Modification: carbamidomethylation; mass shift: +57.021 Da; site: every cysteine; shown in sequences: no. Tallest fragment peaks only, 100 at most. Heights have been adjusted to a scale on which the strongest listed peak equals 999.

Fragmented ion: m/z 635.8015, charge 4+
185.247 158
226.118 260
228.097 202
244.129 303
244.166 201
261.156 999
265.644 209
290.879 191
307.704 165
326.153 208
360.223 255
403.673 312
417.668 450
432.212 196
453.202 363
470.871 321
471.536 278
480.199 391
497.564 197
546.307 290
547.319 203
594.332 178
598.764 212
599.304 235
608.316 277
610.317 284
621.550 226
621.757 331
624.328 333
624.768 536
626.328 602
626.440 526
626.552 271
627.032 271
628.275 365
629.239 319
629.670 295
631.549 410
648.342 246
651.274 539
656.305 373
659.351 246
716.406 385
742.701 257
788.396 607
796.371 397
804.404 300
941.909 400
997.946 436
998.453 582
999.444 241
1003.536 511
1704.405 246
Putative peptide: GPCTHGSHVACHHVTWGIWVNK (very likely, 90%)
Modified residues: only the fixed ones; Chemical formula: C112H162N36O29S2; Theoretical neutral mass: 2539.1750 Da; Precursor error: +0.8 ppm; Intensity explained: 36%; Order not shown by the fragments: P2-C3, T4-H8, A10-H12, T15-W16, G17-I18, N21-K22
Matched peaks: 244.13 y2-NH3 | 261.16 y2 | 360.22 y3 | 417.67 b8 2+ | 480.20 b13 3+ | 546.31 y4 | 621.55 y21 4+ | 631.55 precursor-NH3 4+ | 651.27 b12 2+ | 716.41 y6 | 742.70 y19 3+ | 804.40 y13 2+ | 997.95 b18 2+ | 998.45 b18 2+ 13C | 1003.54 y8

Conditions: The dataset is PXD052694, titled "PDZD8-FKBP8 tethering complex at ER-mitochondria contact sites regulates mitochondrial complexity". The sample originates from Mus musculus. Biotin 50 µM 30 min labeling; SDS lysis, acetone precipitation, urea denaturation, reduction/alkylation, trypsin digestion, streptavidin bead enrichment of biotinylated peptides; nano-LC C18 120 min gradient, Q Exactive Plus, top-15 HCD DDA. Sample conditions: strain: Neuro2a; material: cells; genotype: Pdzd8-V5-TurboID knock-in; treatment: biotin; dose: 50 µM; time: 30 min; medium: DMEM complete; extract: streptavidin-enriched biotinylated peptides. Digestion was done with trypsin.